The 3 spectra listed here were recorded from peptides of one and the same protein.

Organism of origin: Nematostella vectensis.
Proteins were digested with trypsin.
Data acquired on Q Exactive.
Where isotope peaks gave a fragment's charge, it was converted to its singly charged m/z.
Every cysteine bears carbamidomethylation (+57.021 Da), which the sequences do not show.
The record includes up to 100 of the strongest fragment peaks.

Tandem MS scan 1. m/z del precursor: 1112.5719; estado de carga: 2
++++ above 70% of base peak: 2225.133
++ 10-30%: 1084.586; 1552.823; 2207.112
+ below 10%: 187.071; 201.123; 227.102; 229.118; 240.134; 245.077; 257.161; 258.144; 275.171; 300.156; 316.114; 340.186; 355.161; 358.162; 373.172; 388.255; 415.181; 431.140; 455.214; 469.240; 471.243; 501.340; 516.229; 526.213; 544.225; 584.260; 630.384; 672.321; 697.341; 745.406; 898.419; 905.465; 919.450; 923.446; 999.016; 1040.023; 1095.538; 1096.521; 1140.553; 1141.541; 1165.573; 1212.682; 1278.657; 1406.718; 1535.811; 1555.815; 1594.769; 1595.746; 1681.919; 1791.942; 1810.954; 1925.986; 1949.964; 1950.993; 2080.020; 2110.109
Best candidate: DLADEKPENKPEIDELLQK
Probability: 0.99
Alternatives: n/a
Peak assignments: 275.171 y2, 388.255 y3, 501.340 y4, 630.384 y5, 745.406 y6, 1084.586 y9, 1212.682 y10, 1552.823 y13, 229.118 b2, 300.156 b3, 415.181 b4, 544.225 b5, 672.321 b6, 898.419 b8, 1140.553 b10, 1594.769 b14, 1949.964 b17, 257.161 y2-18, 258.144 y2-17, 1791.942 y15-18, 526.213 b5-18, 201.123 a2, 516.229 a5, 316.114 int(ADE), 340.186 int(PEI), 355.161 int(DEK-18), 358.162 int(EID), 373.172 int(DEK), 455.214 int(PEID), 469.240 int(KPEN), 471.243 int(IDEL), 584.260 int(PEIDE), 697.341 int(PEIDEL)

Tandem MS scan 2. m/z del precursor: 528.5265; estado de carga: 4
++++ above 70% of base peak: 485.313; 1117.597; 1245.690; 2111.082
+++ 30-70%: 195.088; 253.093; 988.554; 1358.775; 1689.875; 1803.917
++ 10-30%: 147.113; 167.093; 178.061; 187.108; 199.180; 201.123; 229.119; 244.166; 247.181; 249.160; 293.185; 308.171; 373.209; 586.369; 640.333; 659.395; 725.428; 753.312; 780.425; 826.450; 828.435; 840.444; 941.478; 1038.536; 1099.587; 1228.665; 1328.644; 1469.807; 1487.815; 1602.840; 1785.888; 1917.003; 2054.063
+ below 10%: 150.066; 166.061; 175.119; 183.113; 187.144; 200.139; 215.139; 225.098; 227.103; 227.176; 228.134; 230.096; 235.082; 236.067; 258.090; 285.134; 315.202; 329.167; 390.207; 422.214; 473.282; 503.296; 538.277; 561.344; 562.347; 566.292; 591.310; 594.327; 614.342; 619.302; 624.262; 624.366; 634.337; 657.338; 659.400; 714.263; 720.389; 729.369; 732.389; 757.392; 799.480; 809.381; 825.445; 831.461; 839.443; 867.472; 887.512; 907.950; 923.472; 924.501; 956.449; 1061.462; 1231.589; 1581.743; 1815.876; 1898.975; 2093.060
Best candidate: GHINSDEIKETIDRLNTR
Probability: 0.99
Alternatives: n/a
Peak assignments: 175.119 y1, 390.207 y3, 503.296 y4, 659.395 y5, 887.512 y7, 988.554 y8, 1117.597 y9, 1245.690 y10, 1358.775 y11, 1487.815 y12, 1602.840 y13, 1689.875 y14, 1803.917 y15, 1917.003 y16, 2054.063 y17, 195.088 b2, 308.171 b3, 422.214 b4, 753.312 b7, 757.392 y6-17, 1099.587 y9-18, 1228.665 y10-17, 614.342 y10-18^2, 1469.807 y12-18, 167.093 a2, 2111.082 precursor, 187.144 int(TI-28), 200.139 int(IN-28), 201.123 int(ID-28), 215.139 int(TI), 228.134 int(IN), 229.119 int(ID)

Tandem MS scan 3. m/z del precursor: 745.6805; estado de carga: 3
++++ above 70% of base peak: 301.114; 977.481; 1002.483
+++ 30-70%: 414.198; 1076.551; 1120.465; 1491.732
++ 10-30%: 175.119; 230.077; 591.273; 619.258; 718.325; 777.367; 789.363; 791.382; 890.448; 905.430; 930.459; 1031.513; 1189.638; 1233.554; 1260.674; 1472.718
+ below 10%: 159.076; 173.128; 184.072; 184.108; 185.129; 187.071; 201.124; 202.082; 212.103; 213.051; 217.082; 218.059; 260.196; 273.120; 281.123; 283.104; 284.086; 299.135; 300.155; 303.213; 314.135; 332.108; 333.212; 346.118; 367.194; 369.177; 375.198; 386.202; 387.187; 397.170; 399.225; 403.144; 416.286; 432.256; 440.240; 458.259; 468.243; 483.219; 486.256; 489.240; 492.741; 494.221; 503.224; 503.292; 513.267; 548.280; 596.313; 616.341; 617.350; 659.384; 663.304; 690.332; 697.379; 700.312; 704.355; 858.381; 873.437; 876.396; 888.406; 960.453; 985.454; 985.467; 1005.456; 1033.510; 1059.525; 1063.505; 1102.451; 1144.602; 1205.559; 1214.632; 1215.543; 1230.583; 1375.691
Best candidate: HTHNEVASEDIPNSLSEAER
Probability: 0.99
Alternatives: n/a
Peak assignments: 175.119 y1, 375.198 y3, 591.273 y5, 704.355 y6, 791.382 y7, 905.430 y8, 1002.483 y9, 619.258 b5, 718.325 b6, 789.363 b7, 876.396 b8, 503.224 b9^2, 1120.465 b10, 1233.554 b11, 888.406 y8-17, 985.454 y9-17, 492.741 y9-18^2, 700.312 b6-18, 858.381 b8-18, 494.221 b9-18^2, 1102.451 b10-18, 1215.543 b11-18, 690.332 a6, 1205.559 a11, 281.123 int(PNS-18), 299.135 int(PNS), 300.155 int(EVA), 332.108 int(SED), 387.187 int(EVAS), 403.144 int(ASED), 414.198 int(NEVA)

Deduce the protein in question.
Spectrin beta chain (NEMVEDRAFT_v1g165235, A7S1C0).